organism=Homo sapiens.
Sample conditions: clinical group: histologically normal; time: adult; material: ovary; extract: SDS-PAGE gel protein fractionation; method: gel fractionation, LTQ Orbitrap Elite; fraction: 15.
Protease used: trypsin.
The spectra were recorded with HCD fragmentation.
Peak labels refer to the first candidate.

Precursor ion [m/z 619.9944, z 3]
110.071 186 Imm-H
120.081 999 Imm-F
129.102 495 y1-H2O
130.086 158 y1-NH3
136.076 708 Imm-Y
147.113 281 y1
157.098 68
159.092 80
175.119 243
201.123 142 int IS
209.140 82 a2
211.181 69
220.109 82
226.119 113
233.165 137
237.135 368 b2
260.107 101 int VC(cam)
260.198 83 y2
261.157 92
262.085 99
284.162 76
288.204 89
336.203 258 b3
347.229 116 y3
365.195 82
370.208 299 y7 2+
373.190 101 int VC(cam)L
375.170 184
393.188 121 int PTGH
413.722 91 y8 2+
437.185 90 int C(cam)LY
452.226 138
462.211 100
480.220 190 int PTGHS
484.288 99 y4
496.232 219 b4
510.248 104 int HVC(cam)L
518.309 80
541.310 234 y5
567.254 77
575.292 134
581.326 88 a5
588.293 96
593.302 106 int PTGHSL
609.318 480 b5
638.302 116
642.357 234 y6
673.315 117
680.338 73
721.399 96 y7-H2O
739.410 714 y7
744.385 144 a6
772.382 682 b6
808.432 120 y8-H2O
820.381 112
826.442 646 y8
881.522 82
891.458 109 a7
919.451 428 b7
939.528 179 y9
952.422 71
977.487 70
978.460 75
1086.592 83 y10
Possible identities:
1. VHVC(cam)LYFISPTGHSLK - 0.99
Mods: carbamidomethylation on C4; Elemental formula: C86H132N22O22S; Share of listed intensity explained: 78%; Cleavages seen: 14 of 15; Protein's organism: Homo sapiens; Residues the ladder does not order: V1-H2